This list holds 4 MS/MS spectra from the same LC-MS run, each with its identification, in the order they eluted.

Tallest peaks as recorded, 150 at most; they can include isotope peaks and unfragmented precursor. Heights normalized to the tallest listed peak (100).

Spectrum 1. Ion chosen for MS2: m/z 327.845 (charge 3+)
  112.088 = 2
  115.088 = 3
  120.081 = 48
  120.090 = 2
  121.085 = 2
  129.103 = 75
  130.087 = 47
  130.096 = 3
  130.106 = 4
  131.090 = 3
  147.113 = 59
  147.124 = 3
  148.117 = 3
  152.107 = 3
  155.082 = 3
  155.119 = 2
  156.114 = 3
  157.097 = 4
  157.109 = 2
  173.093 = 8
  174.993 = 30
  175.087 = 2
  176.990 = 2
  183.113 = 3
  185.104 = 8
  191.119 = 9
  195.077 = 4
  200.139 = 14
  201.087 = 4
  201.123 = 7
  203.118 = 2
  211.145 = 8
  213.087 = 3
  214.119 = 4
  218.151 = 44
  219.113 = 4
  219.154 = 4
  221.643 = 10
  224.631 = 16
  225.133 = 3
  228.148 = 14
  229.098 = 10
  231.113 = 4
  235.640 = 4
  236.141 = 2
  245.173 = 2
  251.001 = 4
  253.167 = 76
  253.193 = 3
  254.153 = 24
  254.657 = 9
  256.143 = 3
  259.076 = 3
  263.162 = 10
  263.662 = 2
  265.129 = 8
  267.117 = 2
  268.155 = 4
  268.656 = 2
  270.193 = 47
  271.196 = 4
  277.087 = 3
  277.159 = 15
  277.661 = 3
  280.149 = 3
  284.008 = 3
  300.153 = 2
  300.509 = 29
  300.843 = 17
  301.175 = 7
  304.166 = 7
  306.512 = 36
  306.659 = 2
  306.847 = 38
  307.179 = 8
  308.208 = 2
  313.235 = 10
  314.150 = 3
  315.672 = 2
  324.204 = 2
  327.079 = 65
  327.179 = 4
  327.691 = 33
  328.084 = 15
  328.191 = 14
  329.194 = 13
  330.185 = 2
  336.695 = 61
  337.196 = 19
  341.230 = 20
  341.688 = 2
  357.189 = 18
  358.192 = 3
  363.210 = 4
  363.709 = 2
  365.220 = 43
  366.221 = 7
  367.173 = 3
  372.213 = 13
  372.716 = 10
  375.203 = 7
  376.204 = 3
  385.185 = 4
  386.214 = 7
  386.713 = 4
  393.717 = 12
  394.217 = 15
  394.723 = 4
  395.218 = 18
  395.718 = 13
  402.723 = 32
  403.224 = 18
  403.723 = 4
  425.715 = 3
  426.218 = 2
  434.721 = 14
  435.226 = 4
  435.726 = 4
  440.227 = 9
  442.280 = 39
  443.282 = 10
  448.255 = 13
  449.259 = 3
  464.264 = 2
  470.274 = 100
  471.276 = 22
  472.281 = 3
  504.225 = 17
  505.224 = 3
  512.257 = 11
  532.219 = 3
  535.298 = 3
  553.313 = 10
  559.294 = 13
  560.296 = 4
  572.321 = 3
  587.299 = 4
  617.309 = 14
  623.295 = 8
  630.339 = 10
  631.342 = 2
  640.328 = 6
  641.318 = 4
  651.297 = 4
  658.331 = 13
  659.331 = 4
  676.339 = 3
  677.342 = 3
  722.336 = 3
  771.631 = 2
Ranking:
1) IRAEM(ox)FAK (almost certain)
Source protein: Protein HEXIM1 (HEXIM1, O94992); Taxon: Homo sapiens; Order not shown by the fragments: none
Annotation:
  470.274 b4
  253.167 b2-NH3
  129.103 y1-H2O
  147.113 y1
  120.081 immonium F
  270.193 b2
  130.087 y1-NH3
  218.151 y2
  365.220 y3
  442.280 a4
  306.847 precursor-CH4SO+++ 13C
  306.512 precursor-CH4SO+++
  402.723 y7-CH4SO++
  471.276 b4 13C
  341.230 b3
  403.224 y7-CH4SO++ 13C
  357.189 internal RAE
  504.225 internal RAEM(ox)
  228.148 internal RA
  200.139 y2-H2O
  434.721 y7++
  617.309 b5
  448.255 y4-CH4SO
  512.257 y4
  443.282 a4 13C
  553.313 b5-CH4SO
  313.235 a3
  191.119 internal FA-CO
  307.179 precursor-CH4SO+++ 13C2
  173.093 internal AE-CO
  201.123 y2-NH3
  366.221 y3 13C
  235.640 b4++
  271.196 b2 13C
  219.154 y2 13C
  201.087 internal AE
  403.723 y7-CH4SO++ 13C2
  435.226 y7++ 13C
  435.726 y7++ 13C2
  130.106 y1-H2O 13C
  219.113 internal FA
  425.715 y7-H2O++
  183.113 y3++
  259.076 internal EM(ox)-H2O
  505.224 internal RAEM(ox) 13C
  358.192 internal RAE 13C
  148.117 y1 13C
  472.281 b4 13C2
  277.087 internal EM(ox)
  449.259 y4-CH4SO 13C
  131.090 y1-NH3 13C
  112.088 immonium R-NH3
  300.153 b5-H2O++
  236.141 b4++ 13C
  121.085 immonium F 13C
  426.218 y7-H2O++ 13C
  324.204 b3-NH3

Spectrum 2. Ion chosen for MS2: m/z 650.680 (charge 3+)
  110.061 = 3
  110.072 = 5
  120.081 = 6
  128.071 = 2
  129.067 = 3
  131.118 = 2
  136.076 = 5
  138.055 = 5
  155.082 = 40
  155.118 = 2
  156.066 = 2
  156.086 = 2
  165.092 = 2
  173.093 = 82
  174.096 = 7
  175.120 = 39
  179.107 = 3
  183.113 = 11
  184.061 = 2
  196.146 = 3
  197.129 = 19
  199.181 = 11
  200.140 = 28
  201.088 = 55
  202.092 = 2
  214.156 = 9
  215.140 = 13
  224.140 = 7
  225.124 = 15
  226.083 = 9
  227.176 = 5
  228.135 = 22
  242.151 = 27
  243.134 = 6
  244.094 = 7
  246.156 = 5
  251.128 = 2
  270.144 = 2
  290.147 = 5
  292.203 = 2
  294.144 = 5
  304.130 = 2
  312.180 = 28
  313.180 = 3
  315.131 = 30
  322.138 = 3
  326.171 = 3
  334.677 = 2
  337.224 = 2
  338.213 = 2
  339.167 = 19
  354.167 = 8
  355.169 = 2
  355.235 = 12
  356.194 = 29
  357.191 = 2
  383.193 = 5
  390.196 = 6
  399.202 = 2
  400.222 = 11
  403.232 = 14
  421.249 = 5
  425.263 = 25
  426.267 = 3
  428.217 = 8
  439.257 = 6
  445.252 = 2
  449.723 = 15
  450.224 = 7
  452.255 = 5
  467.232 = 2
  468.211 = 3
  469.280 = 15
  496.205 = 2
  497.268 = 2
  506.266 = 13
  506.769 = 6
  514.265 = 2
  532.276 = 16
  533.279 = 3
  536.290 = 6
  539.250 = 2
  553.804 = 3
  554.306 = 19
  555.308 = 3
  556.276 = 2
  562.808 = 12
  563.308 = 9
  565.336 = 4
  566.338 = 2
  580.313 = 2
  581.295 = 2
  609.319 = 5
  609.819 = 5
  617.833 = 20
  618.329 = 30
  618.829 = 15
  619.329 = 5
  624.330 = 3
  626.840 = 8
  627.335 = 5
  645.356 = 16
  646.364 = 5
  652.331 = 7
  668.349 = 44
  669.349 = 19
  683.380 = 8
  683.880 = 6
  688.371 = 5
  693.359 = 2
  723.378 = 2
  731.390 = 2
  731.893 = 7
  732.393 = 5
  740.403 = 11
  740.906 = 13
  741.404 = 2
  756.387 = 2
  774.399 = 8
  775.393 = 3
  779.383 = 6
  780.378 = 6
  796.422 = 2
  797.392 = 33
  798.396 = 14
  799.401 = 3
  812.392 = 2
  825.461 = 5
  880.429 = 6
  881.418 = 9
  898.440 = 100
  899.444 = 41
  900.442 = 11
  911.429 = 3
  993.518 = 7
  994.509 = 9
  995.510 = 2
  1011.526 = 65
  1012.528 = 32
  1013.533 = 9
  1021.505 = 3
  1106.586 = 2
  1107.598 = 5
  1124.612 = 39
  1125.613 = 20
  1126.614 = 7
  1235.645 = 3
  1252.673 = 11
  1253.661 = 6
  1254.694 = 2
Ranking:
1) LRAENLQLLTENELHR selected as M+1 (highly likely)
Source protein: Protein HEXIM1 (HEXIM1, O94992); Taxon: Homo sapiens; Order not shown by the fragments: L1-E4
Annotation:
  898.440 y7
  173.093 internal AE-CO
  1011.526 y8
  201.088 internal AE
  668.349 y5
  899.444 y7 13C
  1124.612 y9
  175.120 y1
  797.392 y6
  1012.528 y8 13C
  315.131 internal AEN
  618.329 y10-NH3++
  356.194 internal NLQ
  312.180 y2
  200.140 internal NL-CO
  242.151 internal LQ
  425.263 y3
  228.135 internal NL
  1125.613 y9 13C
  617.833 y10-H2O++
  554.306 y4
  669.349 y5 13C
  197.129 internal LT-H2O
  469.280 internal NLQL
  449.723 y7++
  618.829 y10-NH3++ 13C
  225.124 internal EL-H2O
  798.396 y6 13C
  506.266 y8++
  215.140 internal LT
  740.906 y12++ 13C
  355.235 internal LQL
  562.808 y9++
  199.181 internal LL-CO
  900.442 y7 13C2
  1252.673 y10
  740.403 y12++
  1013.533 y8 13C2
  881.418 y7-NH3
  214.156 internal LQ-CO
  563.308 y9++ 13C
  226.083 internal EN-H2O
  683.380 y11++
  428.217 internal AENL
  626.840 y10++
  244.094 internal EN
  1126.614 y9 13C2
  450.224 y7++ 13C
  174.096 internal AE-CO 13C
  731.893 y12-NH3++
  993.518 y8-H2O
  779.383 y6-H2O
  243.134 internal EL
  880.429 y7-H2O
  506.769 y8++ 13C
  390.196 y6-H2O++
  683.880 y11++ 13C
  110.072 immonium H
  619.329 y10-NH3++ 13C2
  732.393 y12-NH3++ 13C
  825.461 b7
  227.176 internal LL
  799.401 y6 13C2
  555.308 y4 13C
  313.180 y2 13C
  426.267 y3 13C
  553.804 y9-H2O++
  1235.645 y10-NH3
  741.404 y12++ 13C2
  357.191 internal RAE
  202.092 internal AE 13C
  399.202 y6++
  334.677 y5++
  731.390 y12-H2O++

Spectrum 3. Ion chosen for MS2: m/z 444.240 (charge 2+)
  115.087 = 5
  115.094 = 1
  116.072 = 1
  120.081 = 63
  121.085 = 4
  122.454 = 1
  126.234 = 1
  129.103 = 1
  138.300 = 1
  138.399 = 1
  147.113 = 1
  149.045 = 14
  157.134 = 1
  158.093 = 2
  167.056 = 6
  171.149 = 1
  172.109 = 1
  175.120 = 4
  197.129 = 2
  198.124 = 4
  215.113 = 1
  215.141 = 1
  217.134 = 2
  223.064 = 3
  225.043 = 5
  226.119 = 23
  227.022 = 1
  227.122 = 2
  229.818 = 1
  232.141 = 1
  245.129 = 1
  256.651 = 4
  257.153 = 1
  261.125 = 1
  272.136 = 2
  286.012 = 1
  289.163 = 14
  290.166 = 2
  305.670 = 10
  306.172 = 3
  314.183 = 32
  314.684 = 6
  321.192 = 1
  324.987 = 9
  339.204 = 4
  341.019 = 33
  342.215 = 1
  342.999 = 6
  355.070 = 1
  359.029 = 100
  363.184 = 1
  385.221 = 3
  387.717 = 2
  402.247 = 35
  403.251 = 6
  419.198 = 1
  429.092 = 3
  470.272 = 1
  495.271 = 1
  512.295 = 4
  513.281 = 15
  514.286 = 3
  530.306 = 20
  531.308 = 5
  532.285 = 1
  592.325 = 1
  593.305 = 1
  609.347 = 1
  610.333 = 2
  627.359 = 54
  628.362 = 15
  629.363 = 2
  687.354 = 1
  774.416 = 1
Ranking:
1) (ac)-AFPQLGGR (almost certain)
Source protein: Protein HEXIM1 (HEXIM1, O94992); Taxon: Homo sapiens; Order not shown by the fragments: none
Annotation:
  120.081 immonium F
  627.359 y6
  402.247 y4
  314.183 y6++
  226.119 internal PQ
  530.306 y5
  513.281 y5-NH3
  628.362 y6 13C
  289.163 y3
  305.670 y6-NH3++
  314.684 y6++ 13C
  403.251 y4 13C
  531.308 y5 13C
  175.120 y1
  339.204 internal PQL
  198.124 internal PQ-CO
  121.085 immonium F 13C
  306.172 y6-NH3++ 13C
  385.221 y4-NH3
  514.286 y5-NH3 13C
  387.717 y7++
  158.093 y1-NH3
  217.134 internal FP-CO
  610.333 y6-NH3
  272.136 y3-NH3
  290.166 y3 13C
  227.122 internal PQ 13C
  629.363 y6 13C2
  245.129 internal FP
  232.141 y2
  261.125 b2
  215.113 y2-NH3

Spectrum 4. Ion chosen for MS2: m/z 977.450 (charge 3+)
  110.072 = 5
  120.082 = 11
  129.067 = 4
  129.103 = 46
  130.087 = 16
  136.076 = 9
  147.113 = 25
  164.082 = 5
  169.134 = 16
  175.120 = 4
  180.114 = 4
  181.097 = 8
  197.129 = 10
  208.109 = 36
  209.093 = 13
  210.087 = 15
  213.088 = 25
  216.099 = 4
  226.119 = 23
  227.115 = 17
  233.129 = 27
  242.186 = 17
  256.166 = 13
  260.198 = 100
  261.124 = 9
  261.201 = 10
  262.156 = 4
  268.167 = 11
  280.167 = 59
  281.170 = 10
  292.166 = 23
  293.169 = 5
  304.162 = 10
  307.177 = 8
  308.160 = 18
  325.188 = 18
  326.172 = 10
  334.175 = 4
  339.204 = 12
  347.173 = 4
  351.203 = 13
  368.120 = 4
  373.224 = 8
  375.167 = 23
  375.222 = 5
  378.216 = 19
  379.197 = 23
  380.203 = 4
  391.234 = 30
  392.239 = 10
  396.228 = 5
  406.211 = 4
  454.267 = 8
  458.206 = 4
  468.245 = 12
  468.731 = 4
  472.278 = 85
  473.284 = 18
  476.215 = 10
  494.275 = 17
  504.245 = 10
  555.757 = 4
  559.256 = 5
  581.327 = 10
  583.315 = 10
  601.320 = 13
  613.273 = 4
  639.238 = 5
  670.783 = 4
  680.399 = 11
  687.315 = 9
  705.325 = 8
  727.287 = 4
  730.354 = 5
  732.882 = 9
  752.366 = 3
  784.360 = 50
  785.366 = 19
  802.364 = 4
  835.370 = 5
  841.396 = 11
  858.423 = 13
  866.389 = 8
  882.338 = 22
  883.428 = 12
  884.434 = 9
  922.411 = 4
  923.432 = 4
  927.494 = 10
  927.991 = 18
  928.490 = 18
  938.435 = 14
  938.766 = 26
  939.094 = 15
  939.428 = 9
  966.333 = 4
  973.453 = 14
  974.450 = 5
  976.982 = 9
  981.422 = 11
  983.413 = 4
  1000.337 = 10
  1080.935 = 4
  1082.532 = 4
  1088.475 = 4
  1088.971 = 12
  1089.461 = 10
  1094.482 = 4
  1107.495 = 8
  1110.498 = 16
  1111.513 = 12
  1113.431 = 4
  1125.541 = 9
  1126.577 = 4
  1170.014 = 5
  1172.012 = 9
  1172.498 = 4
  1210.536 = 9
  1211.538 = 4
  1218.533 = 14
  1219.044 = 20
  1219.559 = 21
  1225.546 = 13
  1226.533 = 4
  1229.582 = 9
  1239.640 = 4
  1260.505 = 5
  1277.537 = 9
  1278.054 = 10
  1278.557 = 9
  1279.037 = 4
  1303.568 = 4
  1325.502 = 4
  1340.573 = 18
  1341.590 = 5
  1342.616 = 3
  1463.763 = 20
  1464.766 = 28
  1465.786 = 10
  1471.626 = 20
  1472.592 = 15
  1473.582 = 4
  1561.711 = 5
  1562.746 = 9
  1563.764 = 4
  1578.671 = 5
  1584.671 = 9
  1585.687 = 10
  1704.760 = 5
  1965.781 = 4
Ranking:
1) (ac)-GQPVAPYNTTQFLMDDHDQEEPDLK (almost certain)
Source protein: Protein HEXIM1 (HEXIM1, O94992); Taxon: Homo sapiens; Order not shown by the fragments: G1-P3, V4-A5, N8-Q11
Annotation:
  260.198 y2
  472.278 y4
  129.103 y1-H2O
  147.113 y1
  375.167 internal PYN
  1219.044 y20++ 13C
  1471.626 y12
  473.284 y4 13C
  1340.573 y11
  325.188 internal QPV
  242.186 y2-H2O
  130.087 y1-NH3
  1110.498 y9
  210.087 b2-H2O
  1218.533 y20++
  973.453 y8
  1225.546 y10
  601.320 y5
  858.423 y7
  841.396 y7-NH3
  268.167 internal PVA
  120.082 immonium F
  261.201 y2 13C
  583.315 y5-H2O
  476.215 internal PYNT
  1585.687 y13 13C
  326.172 internal PDL
  136.076 immonium Y
  1584.671 y13
  866.389 y14++
  454.267 y4-H2O
  705.325 internal PYNTTQ
  974.450 y8 13C
  110.072 immonium H
  730.354 y6
  375.222 y3
  396.228 internal QPVA
  1170.014 y19++
  613.273 y10++
  1088.475 y18++
  1303.568 y22++
  368.120 internal DDH
  555.757 y9++
  670.783 y11++
  406.211 b4-H2O
  727.287 y12-H2O++

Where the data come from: Species: Homo sapiens. Peptides were produced with trypsin as the protease. The fragments were produced by HCD.